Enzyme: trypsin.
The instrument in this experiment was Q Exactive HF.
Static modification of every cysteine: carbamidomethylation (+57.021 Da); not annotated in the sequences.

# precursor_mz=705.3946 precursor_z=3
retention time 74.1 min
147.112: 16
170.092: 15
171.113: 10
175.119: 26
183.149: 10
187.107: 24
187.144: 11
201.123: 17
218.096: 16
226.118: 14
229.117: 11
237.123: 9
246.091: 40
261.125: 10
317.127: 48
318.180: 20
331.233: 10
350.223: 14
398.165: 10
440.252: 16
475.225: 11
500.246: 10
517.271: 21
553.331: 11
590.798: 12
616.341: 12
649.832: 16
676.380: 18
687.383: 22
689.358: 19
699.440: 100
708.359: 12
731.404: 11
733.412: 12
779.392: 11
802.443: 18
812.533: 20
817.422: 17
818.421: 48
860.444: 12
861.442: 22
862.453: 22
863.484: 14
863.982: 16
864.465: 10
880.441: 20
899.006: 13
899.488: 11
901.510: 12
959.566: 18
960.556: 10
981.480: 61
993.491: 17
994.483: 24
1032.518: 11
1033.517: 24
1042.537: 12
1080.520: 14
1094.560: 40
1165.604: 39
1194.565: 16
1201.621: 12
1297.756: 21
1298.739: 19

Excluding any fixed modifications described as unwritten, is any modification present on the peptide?
Affirmative: oxidation on M12.

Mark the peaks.
y1 +K	147.112
y3 +AI	331.233
y7	699.440
y7^2	350.223
y8 +I	812.533
y9 +M[Oxidation]	959.566
y12 +PQL	1297.756
y16^2	863.484
y17^2 +A	899.006
b2 +LG	171.113
b3 +F	318.180
b8	817.422
b10 +PQ	1042.537
b13^2 +LM[Oxidation]I	708.359
int PSAIA	440.252
int PSAIAI	553.331
y16^2 isotope	863.982

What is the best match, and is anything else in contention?
LGFAGNKEPQLM[Oxidation]IPSAIAIK
How sure: 99%
Could also be: none found